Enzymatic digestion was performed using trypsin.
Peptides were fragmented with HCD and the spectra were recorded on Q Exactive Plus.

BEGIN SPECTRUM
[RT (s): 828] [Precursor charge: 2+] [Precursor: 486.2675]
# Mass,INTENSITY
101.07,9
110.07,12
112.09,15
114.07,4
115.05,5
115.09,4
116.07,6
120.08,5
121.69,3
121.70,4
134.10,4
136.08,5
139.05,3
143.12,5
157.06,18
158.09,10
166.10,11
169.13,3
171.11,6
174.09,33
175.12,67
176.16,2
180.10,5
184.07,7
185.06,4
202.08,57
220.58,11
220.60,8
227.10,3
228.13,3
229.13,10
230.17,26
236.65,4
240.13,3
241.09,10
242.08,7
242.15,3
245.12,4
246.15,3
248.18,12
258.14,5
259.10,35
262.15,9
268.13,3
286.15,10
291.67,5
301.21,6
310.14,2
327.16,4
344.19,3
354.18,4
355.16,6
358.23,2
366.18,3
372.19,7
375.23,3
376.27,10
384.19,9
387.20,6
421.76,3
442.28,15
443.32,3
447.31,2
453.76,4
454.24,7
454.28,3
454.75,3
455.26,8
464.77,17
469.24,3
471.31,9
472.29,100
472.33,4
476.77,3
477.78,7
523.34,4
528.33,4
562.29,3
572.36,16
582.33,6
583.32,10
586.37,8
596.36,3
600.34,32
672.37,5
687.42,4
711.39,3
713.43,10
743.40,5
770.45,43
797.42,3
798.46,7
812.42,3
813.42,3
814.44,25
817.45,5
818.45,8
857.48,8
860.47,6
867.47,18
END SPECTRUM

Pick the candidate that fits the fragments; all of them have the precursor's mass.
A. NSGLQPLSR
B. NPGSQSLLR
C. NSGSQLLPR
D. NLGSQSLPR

A. Count of matched b and y ions: 12 for A, 3 for B, 7 for C and 9 for D.

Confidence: 0.99
Interpreted peaks:
101.07,Imm-Q
112.09,Imm-R-NH3
143.12,internal GL-CO
158.09,y1-NH3
171.11,internal GL
174.09,a2
175.12,y1
184.07,b2-H2O
185.06,b2-NH3
202.08,b2
228.13,y4-NH3²⁺
236.65,y4²⁺
240.13,internal SGL-H2O
241.09,b3-H2O
242.08,b3-NH3
242.15,internal LQ
245.12,y2-NH3
258.14,internal SGL
259.10,b3
262.15,y2
291.67,y5-H2O²⁺
344.19,a4
354.18,b4-H2O
355.16,b4-NH3
372.19,b4
375.23,y3
454.28,y4-H2O
455.26,y4-NH3
472.29,y4
582.33,y5-H2O
583.32,y5-NH3
600.34,y5
713.43,y6
770.45,y7
857.48,y8